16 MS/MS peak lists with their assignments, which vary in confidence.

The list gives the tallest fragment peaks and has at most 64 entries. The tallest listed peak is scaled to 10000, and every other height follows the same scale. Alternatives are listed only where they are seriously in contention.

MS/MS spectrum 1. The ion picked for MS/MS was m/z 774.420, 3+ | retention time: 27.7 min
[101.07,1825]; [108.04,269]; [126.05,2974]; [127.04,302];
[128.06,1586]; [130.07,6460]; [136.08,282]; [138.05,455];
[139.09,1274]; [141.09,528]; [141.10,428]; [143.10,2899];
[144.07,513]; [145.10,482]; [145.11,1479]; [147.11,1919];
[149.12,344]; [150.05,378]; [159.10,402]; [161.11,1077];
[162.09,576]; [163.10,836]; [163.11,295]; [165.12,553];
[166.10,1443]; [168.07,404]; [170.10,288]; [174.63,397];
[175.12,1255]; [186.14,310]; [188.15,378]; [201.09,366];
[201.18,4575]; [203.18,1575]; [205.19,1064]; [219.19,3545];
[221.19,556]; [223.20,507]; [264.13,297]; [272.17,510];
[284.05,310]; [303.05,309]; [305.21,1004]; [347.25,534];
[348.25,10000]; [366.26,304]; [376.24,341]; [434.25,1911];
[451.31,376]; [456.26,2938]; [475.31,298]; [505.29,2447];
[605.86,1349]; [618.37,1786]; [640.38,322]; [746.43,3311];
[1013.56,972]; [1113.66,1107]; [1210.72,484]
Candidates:
* (+304.21)-EALQPTS(+79.97)PPQK(+304.21)PPSR, probability 0.95
Elemental formula: C85[13C]14H166N27[15N]2O32P; Intensity explained: 27%; Source protein: Cyclin-K (CycK, Q961D1); Species: Drosophila melanogaster
Fragment annotation:
Q immonium	101.07
y1+	175.12
whole tag	305.21
b1+	434.25
y4+	456.26
b2+	505.29
y8++	605.86
b3+	618.37
y9-H3PO4++	640.38
b4+	746.43
b7-H3PO4+	1013.56
y7+	1113.66
y8+	1210.72

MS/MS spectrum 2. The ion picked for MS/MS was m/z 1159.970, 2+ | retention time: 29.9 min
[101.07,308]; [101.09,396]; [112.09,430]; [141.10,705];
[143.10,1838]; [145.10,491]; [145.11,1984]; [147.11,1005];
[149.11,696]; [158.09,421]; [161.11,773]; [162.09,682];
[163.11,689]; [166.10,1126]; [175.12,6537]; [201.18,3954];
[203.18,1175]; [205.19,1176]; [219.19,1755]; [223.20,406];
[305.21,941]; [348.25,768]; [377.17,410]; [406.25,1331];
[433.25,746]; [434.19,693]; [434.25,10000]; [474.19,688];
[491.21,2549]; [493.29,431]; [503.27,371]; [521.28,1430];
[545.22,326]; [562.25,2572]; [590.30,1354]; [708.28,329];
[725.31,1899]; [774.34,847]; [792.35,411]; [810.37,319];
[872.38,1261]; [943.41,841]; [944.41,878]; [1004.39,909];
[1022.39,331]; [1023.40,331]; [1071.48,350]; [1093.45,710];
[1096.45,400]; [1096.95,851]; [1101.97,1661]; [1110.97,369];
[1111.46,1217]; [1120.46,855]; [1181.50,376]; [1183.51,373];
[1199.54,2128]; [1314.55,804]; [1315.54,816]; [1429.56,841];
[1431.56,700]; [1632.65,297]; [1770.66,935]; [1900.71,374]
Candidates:
* (+304.21)-ESS(+79.97)SDDDQQAFYAGGSDR, probability 0.60
* (+304.21)-ESSS(+79.97)DDDQQAFYAGGSDR, probability 0.40
Source protein: GH01724p (p47, Q7K3Z3); Species: Drosophila melanogaster
Fragment annotation (best match):
Q immonium	101.07
R-NH3 immonium	112.09
y1-NH3+	158.09
y1+	175.12
whole tag	305.21
y3+	377.17
a1+	406.25
y4+	434.19
b1+	434.25
y5-NH3+	474.19
y5+	491.21
a2+	493.29
b2-H2O+	503.27
b2+	521.28
y6-NH3+	545.22
y6+	562.25
b3-H3PO4+	590.30
y7-NH3+	708.28
y7+	725.31
b5-H3PO4+	792.35
y8+	872.38
y9+	943.41
y9+ iso1	944.41
b7-H3PO4+	1022.39
b7-H3PO4+ iso1	1023.40
y10+	1071.48
precursor-H3PO4++	1110.97
y11-H2O+	1181.50
y11+	1199.54
y12+	1314.55
y12+ iso1	1315.54

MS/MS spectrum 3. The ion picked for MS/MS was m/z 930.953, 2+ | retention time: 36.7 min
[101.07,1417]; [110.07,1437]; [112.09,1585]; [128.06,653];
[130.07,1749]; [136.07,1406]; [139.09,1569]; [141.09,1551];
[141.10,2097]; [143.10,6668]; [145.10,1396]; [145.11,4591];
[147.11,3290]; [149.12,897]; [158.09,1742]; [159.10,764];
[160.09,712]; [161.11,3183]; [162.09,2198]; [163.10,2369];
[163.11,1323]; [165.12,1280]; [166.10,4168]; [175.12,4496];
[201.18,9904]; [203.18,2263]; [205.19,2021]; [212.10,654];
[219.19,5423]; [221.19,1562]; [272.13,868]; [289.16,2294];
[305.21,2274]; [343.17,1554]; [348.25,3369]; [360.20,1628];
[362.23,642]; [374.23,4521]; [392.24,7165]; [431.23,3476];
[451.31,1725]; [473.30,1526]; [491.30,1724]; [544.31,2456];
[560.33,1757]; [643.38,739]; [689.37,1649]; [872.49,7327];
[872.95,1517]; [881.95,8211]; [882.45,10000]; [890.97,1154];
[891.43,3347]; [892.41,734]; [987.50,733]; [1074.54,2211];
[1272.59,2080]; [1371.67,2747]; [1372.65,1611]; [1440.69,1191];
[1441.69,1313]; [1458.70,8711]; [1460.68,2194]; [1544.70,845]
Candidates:
* (+304.21)-SVS(+79.97)ESDGTAVIAAGGR, probability 0.95
Elemental formula: C66[13C]7H126N22[15N]O31P; Intensity explained: 43%
Fragment annotation:
R-NH3 immonium	112.09
y1-NH3+	158.09
y1+	175.12
y3-NH3+	272.13
y3+	289.16
whole tag	305.21
y4-NH3+	343.17
y4+	360.20
b1+	392.24
y5+	431.23
b2-H2O+	473.30
b2+	491.30
y6+	544.31
b3-H3PO4+	560.33
y7+	643.38
b4-H3PO4+	689.37
y10+	872.49
precursor-H3PO4++	881.95
precursor-H3PO4++ iso1	882.45
b6-H3PO4+	891.43
y11+	987.50
y12+	1074.54
y14-H3PO4+	1272.59
y15-H3PO4+	1371.67

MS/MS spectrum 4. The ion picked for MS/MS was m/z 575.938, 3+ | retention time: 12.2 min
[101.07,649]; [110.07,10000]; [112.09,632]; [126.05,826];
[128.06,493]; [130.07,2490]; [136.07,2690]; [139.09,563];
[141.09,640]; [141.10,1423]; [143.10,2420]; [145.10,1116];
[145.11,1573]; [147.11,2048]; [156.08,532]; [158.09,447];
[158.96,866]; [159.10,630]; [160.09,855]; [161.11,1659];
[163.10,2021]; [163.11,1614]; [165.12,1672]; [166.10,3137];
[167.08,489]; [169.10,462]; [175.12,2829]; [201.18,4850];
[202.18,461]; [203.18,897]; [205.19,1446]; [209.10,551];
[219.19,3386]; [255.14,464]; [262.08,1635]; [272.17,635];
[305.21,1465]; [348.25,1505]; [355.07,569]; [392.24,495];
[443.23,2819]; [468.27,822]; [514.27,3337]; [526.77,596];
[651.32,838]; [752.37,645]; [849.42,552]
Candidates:
* (+304.21)-YNQS(+79.97)PTHAGGGPR, probability 0.99
Elemental formula: C63[13C]7H109N23[15N]O25P; Intensity explained: 40%
Fragment annotation:
Q immonium	101.07
H immonium	110.07
R-NH3 immonium	112.09
Y immonium	136.07
y1-NH3+	158.09
y1+	175.12
y2-NH3+	255.14
y2+	272.17
whole tag	305.21
y5+	443.23
b1+	468.27
y6+	514.27
y7+	651.32
y8+	752.37
y9+	849.42

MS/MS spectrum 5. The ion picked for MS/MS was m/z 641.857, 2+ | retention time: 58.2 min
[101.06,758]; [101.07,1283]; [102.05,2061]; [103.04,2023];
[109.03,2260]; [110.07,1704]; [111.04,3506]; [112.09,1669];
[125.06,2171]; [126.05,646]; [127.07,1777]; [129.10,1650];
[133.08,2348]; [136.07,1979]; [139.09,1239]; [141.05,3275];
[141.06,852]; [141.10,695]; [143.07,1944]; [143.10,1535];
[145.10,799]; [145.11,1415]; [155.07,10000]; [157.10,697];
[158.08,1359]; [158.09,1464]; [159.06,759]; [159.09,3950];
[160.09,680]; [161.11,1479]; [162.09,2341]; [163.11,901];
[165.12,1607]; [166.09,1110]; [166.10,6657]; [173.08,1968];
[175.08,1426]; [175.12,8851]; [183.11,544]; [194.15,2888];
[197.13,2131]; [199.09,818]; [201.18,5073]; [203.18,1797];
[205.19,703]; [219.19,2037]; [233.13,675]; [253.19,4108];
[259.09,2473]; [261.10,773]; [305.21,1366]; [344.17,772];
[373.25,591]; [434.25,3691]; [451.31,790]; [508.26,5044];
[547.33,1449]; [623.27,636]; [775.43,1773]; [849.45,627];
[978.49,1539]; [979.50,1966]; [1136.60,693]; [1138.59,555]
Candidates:
* (+304.21)-ELLDFWR, probability 0.90
Elemental formula: C54[13C]7H91N14[15N]O15; Intensity explained: 26%; Source protein: Endonuclease G inhibitor, isoform A (EndoGI, Q9V3V9); Species: Drosophila melanogaster
Fragment annotation:
E immonium	102.05
R-NH3 immonium	112.09
y1-NH3+	158.09
W immonium	159.09
y1+	175.12
whole tag	305.21
y2-NH3+	344.17
b1+	434.25
y3+	508.26
b2+	547.33
y4+	623.27
b4+	775.43
y6+	849.45

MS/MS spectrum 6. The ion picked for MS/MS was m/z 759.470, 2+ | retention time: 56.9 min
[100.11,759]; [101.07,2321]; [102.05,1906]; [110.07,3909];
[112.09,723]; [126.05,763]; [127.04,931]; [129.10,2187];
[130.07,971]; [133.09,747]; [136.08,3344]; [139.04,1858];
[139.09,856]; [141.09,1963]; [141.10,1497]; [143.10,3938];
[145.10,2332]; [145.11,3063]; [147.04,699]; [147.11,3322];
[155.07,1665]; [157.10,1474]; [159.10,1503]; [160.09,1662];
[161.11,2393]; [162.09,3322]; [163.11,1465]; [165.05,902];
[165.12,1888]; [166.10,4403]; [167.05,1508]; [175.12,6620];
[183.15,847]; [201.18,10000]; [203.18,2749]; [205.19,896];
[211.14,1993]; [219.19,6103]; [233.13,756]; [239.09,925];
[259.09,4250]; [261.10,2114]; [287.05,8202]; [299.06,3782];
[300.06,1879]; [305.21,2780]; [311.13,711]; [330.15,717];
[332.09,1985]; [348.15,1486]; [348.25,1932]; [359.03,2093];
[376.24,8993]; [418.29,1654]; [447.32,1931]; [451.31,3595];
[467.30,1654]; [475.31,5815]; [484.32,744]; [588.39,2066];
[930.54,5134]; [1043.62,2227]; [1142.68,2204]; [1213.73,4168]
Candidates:
* (+304.21)-AVIPSYVPLVR, probability 0.99
Elemental formula: C65[13C]7H120N17[15N]O17; Intensity explained: 29%; Source protein: Oxygen-dependent coproporphyrinogen-III oxidase (Coprox, Q9V3D2); Species: Drosophila melanogaster
Fragment annotation:
R-NH3 immonium	112.09
Y immonium	136.08
y1+	175.12
whole tag	305.21
PSY internal	348.15
a1+	348.25
b1+	376.24
a2+	447.32
y4-NH3+	467.30
b2+	475.31
y4+	484.32
b3+	588.39
y8+	930.54
y9+	1043.62
y10+	1142.68

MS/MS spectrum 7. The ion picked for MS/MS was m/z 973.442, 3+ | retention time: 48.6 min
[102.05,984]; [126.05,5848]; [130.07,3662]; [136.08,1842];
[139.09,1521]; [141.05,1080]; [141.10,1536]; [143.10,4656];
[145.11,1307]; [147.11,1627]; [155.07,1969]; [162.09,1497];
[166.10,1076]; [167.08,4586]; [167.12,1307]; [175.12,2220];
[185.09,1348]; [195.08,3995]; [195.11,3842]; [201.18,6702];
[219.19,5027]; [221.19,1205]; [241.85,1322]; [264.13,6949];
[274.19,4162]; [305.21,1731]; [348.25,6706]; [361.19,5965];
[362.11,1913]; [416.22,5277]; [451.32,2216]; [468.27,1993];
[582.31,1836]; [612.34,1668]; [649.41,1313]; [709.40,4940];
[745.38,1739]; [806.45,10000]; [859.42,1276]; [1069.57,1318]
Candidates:
* (+304.21)-YNYNDTETDFSPPPS(+79.97)PPPVPSGR, probability 0.75
* (+304.21)-YNYNDTETDFS(+79.97)PPPSPPPVPSGR, probability 0.05
* (+304.21)-YNYNDT(+79.97)ETDFSPPPSPPPVPSGR, probability 0.05
Source protein: Transport and Golgi organization protein 1 (Tango1, Q9VMA7); Species: Drosophila melanogaster
Fragment annotation (best match):
E immonium	102.05
Y immonium	136.08
y1+	175.12
whole tag	305.21
PPS(+79.97) internal	362.11
y4+	416.22
b1+	468.27
b2+	582.31
y6+	612.34
y7+	709.40
b3+	745.38
y8+	806.45
b4+	859.42
y11-H3PO4+	1069.57

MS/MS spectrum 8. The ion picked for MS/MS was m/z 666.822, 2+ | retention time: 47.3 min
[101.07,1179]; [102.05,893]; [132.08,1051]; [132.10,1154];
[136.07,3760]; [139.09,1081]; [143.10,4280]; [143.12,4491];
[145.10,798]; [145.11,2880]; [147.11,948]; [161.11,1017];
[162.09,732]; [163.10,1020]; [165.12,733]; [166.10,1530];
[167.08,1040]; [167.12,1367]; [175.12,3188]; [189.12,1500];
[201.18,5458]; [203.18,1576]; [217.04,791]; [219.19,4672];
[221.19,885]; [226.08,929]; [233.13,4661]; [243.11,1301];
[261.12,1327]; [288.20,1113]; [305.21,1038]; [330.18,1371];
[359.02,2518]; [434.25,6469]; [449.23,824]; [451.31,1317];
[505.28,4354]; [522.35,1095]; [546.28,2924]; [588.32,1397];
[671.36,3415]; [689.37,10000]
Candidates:
* (+304.21)-EATT(+79.97)PPYGI, probability 0.60
* (+304.21)-EAT(+79.97)TPPYGI, probability 0.35
Source protein: RNA-binding protein 4 (Rbp4, Q9VFT3); Species: Drosophila melanogaster
Fragment annotation (best match):
E immonium	102.05
y1+	132.10
Y immonium	136.07
y2+	189.12
whole tag	305.21
b1+	434.25
y4+	449.23
b2+	505.28
y5+	546.28
b3-H2O+	588.32
b4-H3PO4+	689.37

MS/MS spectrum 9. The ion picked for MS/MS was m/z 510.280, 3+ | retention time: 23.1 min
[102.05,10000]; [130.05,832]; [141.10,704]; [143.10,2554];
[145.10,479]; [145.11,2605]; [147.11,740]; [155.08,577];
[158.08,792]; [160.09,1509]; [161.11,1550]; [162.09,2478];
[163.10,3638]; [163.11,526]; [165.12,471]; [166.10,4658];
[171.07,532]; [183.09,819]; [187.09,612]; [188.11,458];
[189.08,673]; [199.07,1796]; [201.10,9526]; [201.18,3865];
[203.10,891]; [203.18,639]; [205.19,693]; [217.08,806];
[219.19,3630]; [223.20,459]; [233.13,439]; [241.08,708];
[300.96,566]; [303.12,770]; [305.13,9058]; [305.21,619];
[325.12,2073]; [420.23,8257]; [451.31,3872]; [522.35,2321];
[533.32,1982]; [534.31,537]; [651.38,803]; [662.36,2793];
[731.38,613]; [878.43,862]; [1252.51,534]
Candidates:
* (+304.21)-DLESEEAK(+304.21), probability 0.90
Elemental formula: C51[13C]14H109N15[15N]2O24; Intensity explained: 33%; Source protein: Protein disulfide-isomerase (Pdi, P54399); Species: Drosophila melanogaster
Fragment annotation:
E immonium	102.05
whole tag	305.21
b1+	420.23
y1+	451.31
y2+	522.35
b2+	533.32
y3+	651.38
b3+	662.36
b4-H2O+	731.38
b5+	878.43

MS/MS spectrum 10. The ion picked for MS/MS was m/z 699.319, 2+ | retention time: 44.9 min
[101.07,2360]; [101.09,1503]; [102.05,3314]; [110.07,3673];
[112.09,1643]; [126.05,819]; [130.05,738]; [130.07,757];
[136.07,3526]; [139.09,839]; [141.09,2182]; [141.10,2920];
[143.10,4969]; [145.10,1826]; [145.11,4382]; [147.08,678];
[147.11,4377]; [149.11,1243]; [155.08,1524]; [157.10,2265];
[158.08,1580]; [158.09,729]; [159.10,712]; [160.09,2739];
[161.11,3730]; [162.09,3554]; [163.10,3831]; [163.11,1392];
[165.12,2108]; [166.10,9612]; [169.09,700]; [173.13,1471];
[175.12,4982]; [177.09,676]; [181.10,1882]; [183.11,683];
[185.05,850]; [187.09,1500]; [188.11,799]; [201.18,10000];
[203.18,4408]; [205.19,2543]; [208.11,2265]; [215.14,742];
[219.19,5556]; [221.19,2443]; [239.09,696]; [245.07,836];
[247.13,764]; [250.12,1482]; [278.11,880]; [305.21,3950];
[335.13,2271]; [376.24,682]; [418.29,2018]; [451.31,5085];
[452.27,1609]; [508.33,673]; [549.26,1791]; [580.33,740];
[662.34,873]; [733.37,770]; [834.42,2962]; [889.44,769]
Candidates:
* (+42.01)-SS(+79.97)PGLTALGESTR, probability 0.65
* (+42.01)-S(+79.97)SPGLTALGESTR, probability 0.20
Fragment annotation (best match):
a1+	102.05
R-NH3 immonium	112.09
b1+	130.05
y1-NH3+	158.09
y1+	175.12
y5+	549.26
y6+	662.34
y7+	733.37
y8+	834.42

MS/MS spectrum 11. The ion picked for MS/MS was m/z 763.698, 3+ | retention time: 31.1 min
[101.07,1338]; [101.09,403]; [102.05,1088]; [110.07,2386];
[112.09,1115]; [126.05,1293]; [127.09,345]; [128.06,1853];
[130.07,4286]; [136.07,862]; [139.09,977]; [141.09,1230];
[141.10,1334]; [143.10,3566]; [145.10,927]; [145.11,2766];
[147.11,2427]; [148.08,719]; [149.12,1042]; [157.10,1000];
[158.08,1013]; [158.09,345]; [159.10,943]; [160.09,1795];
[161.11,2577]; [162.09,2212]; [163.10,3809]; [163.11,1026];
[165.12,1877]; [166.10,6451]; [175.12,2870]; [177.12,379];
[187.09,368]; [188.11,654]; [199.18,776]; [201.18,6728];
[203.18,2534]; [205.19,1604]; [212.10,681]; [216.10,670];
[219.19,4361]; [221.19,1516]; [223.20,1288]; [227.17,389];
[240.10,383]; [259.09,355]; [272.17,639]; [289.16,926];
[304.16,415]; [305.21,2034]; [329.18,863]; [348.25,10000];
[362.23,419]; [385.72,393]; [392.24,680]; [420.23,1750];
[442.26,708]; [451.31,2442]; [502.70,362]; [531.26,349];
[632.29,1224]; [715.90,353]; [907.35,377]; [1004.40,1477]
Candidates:
* (+304.21)-HTNLSIEADPC(+57.02)DAQEER, probability 0.90
Elemental formula: C86[13C]7H149N28[15N]O36S; Intensity explained: 16%; Source protein: GH25986p (knon, Q8MSH2); Species: Drosophila melanogaster
Fragment annotation:
Q immonium	101.07
E immonium	102.05
H immonium	110.07
R-NH3 immonium	112.09
y1-NH3+	158.09
y1+	175.12
y2+	304.16
b3++	329.18
b4++	385.72
b5-H2O++	420.23
b1+	442.26
y8++	502.70
y5+	632.29
y7+	907.35
y8+	1004.40

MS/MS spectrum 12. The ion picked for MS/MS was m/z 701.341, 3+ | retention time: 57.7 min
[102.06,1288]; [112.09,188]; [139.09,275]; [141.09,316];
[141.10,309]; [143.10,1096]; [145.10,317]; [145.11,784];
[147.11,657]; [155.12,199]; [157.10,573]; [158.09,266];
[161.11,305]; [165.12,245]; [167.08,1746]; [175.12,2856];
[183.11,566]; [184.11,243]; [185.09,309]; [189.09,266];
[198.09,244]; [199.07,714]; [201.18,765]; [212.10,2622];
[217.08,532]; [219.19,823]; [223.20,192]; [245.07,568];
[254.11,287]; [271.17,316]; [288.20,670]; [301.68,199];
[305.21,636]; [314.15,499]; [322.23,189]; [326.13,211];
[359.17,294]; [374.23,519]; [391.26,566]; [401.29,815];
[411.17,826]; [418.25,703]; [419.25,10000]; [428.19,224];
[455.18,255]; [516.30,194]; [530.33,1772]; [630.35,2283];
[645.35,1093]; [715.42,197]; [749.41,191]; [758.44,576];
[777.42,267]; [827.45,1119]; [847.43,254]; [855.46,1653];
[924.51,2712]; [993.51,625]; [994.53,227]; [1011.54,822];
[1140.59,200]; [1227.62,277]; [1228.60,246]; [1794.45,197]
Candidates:
* (+304.21)-NPNFSESPS(+79.97)LDELLR, probability 0.90
* (+304.21)-NPNFSES(+79.97)PSLDELLR, probability 0.10
Elemental formula: C81[13C]7H141N23[15N]O33P; Intensity explained: 73%; Source protein: AT13019p (Tex9, Q8T906); Species: Drosophila melanogaster
Fragment annotation (best match):
E immonium	102.06
R-NH3 immonium	112.09
SP-CO internal	157.10
y1-NH3+	158.09
SP-H2O internal	167.08
y1+	175.12
PN-CO internal	184.11
SP internal	185.09
SE-CO internal	189.09
SE-H2O internal	199.07
PN internal	212.10
SE internal	217.08
DE internal	245.07
y2-NH3+	271.17
y2+	288.20
whole tag	305.21
PNF internal	359.17
a1+	391.26
y3+	401.29
b1+	419.25
b2+	516.30
y4+	530.33
b3+	630.35
y5+	645.35
y6+	758.44
b4+	777.42
y7-H3PO4+	827.45
b5-NH3+	847.43
y8-H3PO4+	924.51
b6+	993.51
y9-H3PO4+	1011.54
y10-H3PO4+	1140.59
y11-H3PO4+	1227.62

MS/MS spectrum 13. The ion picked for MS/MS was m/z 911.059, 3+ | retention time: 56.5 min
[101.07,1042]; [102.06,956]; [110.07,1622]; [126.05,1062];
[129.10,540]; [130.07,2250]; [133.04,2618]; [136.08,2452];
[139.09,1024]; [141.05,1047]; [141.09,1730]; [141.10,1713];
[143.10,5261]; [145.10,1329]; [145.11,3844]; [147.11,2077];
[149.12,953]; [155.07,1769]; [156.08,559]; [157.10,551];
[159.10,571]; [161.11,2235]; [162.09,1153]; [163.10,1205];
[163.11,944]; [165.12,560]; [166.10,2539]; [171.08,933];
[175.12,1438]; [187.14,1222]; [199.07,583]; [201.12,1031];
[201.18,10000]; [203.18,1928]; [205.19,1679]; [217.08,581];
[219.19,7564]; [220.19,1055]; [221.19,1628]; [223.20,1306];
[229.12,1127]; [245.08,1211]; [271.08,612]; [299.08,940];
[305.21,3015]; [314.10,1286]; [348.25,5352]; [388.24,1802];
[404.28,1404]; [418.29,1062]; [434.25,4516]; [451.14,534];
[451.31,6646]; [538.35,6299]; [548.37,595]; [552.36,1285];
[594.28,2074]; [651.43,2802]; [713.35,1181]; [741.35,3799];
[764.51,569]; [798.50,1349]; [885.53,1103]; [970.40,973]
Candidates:
* (+304.21)-EC(+57.02)FC(+57.02)S(+79.97)C(+57.02)C(+57.02)TLDESFLSK(+304.21), probability 0.75
* (+304.21)-EC(+57.02)FC(+57.02)SC(+57.02)C(+57.02)T(+79.97)LDESFLSK(+304.21), probability 0.20
Fragment annotation (best match):
E immonium	102.06
C(cam) immonium	133.04
whole tag	305.21
b1+	434.25
y1+	451.31
y2+	538.35
b2+	594.28
y3+	651.43
a3+	713.35
b3+	741.35
y4+	798.50
y5+	885.53
b5-H3PO4+	970.40

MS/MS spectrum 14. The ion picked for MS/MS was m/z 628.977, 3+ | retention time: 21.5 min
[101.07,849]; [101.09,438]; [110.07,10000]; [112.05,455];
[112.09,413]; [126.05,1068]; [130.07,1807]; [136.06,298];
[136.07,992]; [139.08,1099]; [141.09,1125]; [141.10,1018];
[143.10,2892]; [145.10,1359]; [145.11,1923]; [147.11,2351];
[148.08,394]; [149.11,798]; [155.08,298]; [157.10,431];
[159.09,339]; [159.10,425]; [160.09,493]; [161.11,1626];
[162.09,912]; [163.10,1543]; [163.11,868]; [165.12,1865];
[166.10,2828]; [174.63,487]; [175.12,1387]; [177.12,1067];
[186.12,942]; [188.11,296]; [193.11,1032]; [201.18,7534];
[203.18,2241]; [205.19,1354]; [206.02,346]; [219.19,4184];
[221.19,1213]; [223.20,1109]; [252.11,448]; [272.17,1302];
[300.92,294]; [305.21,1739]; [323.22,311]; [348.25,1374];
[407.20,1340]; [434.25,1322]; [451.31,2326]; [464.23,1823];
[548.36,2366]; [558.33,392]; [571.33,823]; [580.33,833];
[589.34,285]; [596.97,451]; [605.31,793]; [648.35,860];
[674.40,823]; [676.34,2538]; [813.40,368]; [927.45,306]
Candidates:
* (+304.21)-EGGGAHNWGS(+79.97)PK(+304.21), probability 0.99
Elemental formula: C65[13C]14H122N23[15N]2O26P; Intensity explained: 31%
Fragment annotation:
H immonium	110.07
W immonium	159.09
whole tag	305.21
b6++	407.20
b1+	434.25
y1+	451.31
b7++	464.23
y2+	548.36
b4+	605.31
a5+	648.35
y4-H3PO4+	674.40
b5+	676.34
b6+	813.40
b7+	927.45

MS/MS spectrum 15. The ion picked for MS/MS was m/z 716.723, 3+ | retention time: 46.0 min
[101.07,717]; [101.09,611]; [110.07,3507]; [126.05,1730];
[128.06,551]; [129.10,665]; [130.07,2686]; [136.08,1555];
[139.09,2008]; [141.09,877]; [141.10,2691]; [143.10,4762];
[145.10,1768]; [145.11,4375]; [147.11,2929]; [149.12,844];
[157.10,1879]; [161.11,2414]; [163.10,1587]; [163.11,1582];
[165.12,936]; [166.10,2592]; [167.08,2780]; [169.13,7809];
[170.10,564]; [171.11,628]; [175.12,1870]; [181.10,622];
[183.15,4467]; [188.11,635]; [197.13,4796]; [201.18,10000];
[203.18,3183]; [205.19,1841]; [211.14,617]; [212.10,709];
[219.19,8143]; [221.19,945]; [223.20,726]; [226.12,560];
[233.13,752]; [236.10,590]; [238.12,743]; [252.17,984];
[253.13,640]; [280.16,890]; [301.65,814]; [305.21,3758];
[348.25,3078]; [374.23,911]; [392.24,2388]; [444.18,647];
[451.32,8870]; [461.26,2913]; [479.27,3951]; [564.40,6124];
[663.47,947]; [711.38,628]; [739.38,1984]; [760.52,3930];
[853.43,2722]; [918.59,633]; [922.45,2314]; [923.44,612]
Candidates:
* (+304.21)-SSPYNS(+79.97)PIGTPVIK(+304.21), probability 0.95
Elemental formula: C80[13C]14H155N22[15N]2O30P; Intensity explained: 29%; Source protein: Isoform J of Longitudinals lacking protein, isoforms J/P/Q/S/Z (lola, Q9V5M6-2); Species: Drosophila melanogaster
Fragment annotation:
Y immonium	136.08
whole tag	305.21
b1+	392.24
y1+	451.32
b2-H2O+	461.26
b2+	479.27
y2+	564.40
y3+	663.47
b4+	739.38
y4+	760.52
b5+	853.43
y6+	918.59
b6-H3PO4+	922.45

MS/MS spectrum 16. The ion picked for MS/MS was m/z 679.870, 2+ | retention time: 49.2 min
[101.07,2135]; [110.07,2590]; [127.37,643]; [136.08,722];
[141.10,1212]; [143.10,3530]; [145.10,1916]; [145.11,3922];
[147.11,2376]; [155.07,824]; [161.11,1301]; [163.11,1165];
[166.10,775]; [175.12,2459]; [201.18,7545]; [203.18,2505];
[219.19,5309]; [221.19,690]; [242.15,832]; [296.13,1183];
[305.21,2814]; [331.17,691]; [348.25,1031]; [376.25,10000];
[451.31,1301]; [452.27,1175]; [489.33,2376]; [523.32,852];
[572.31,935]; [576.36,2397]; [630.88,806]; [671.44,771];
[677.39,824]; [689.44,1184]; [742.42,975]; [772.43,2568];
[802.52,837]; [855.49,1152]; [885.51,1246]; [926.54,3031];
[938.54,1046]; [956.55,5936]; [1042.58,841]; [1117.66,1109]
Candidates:
* (+304.21)-AISILQS(+79.97)SR, probability 0.50
* (+304.21)-AISILQSS(+79.97)R, probability 0.45
Fragment annotation (best match):
Q immonium	101.07
y1+	175.12
whole tag	305.21
y3-H3PO4+	331.17
a1+	348.25
b1+	376.25
b2+	489.33
y5-H3PO4+	572.31
b3+	576.36
precursor-H3PO4++	630.88
b4-H2O+	671.44
b4+	689.44
y7-H3PO4+	772.43
b5+	802.52
y8-H3PO4+	885.51

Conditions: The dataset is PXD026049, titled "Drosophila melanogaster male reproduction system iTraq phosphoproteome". This sample is of Drosophila melanogaster origin. The study asks how Wolbachia (wMel) infection changes the phosphoproteome of the male reproductive system of Drosophila melanogaster, in relation to spermatogenesis. Male reproductive systems from Wolbachia-infected flies and uninfected (Wolbachia-free) flies were compared in three biological replicates each using iTRAQ labelling and phosphopeptide enrichment. Male reproductive systems (testis, accessory gland, ejaculatory duct and bulb) dissected; proteins extracted, digested, iTRAQ-labelled, phosphopeptides enriched with TiO2; LC-MS/MS on Q Exactive HF. The sample: material: male reproductive system (testis, accessory gland, ejaculatory duct, ejaculatory bulb); extract: TiO2 phosphopeptide enrichment; mixed conditions: Wolbachia wMel-infected and uninfected males, 3 replicates each. Proteins were digested with trypsin. MS2 spectra: HCD, acquired on Q Exactive HF.